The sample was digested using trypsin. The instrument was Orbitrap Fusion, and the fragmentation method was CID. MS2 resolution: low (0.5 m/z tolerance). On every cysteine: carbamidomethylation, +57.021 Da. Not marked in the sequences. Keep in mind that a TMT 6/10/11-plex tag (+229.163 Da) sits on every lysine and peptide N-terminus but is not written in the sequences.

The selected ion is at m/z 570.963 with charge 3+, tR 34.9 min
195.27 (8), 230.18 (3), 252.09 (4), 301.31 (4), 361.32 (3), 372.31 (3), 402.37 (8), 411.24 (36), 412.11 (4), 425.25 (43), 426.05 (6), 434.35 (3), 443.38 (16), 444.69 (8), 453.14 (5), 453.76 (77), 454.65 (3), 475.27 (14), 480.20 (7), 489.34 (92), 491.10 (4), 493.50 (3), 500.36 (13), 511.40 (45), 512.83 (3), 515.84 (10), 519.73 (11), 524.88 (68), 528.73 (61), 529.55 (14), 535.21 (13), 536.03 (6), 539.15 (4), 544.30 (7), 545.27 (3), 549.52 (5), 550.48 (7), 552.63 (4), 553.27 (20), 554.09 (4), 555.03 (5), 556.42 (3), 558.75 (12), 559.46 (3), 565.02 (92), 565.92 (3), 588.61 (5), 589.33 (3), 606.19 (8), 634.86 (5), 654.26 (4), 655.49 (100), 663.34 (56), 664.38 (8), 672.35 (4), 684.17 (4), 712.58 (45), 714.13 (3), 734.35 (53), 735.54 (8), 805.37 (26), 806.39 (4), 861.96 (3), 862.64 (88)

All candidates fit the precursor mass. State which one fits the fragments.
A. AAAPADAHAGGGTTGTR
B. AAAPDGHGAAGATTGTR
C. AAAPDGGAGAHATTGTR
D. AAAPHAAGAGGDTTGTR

Answer: B, AAAPDGHGAAGATTGTR. How many b and y ions does each candidate match? 9 for A, 21 for B, 13 for C and 7 for D.

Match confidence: confident, 99%
Peaks accounted for: {"y4": 434.35, "y5": 535.21, "y6": 606.19, "y7": 663.34, "y8": 734.35, "y9": 805.37, "y10": 862.64, "y11++": 500.36, "y12++": 528.73, "y14++": 634.86, "b1": 301.31, "b2": 372.31, "b3": 443.38, "b5": 655.49, "b6": 712.58, "b8++": 453.76, "b9++": 489.34, "b10++": 524.88, "b11++": 553.27, "y12-H2O++": 519.73, "b8-H2O++": 444.69, "b10-H2O++": 515.84, "b7++ or b3-H2O": 425.25, "prec-H2O+++": 565.02, "y5 13C": 536.03, "y7 13C": 664.38, "y8 13C": 735.54, "y9 13C": 806.39}